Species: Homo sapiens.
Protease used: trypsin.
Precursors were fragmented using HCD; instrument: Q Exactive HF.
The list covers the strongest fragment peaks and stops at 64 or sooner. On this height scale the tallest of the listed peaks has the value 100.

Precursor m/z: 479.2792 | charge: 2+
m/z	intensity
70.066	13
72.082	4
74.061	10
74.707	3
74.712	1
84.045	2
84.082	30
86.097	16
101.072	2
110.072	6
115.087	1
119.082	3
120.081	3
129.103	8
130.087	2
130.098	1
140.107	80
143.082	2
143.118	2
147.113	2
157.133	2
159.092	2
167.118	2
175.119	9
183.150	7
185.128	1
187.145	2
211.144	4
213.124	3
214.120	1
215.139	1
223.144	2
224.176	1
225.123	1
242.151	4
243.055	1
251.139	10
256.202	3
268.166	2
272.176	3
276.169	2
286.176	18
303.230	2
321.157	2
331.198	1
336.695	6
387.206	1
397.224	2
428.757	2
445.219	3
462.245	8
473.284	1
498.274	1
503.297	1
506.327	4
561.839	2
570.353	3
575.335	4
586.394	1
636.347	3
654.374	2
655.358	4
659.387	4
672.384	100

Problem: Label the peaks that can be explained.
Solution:
y1: 175.119
y2: 276.169
y3: 462.245
y4: 575.335
y5: 672.384
y5^2: 336.695
y6^2: 428.757
b2: 286.176
y3-NH3: 445.219
y5-H2O: 654.374
y5-NH3: 655.358
b2-H2O: 268.166
a1: 74.061
int. PI-CO: 183.150
int. PI: 211.144
int. PIW: 397.224
int. PIWT: 498.274
Imm-P: 70.066
Imm-L/I: 86.097
Imm-W: 159.092

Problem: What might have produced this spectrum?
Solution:
* TK(+56.03)PIWTR (0.90)

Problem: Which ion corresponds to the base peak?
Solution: What appears at m/z 672.384 is y5, namely the last 5 residues (PIWTR), charge 1+.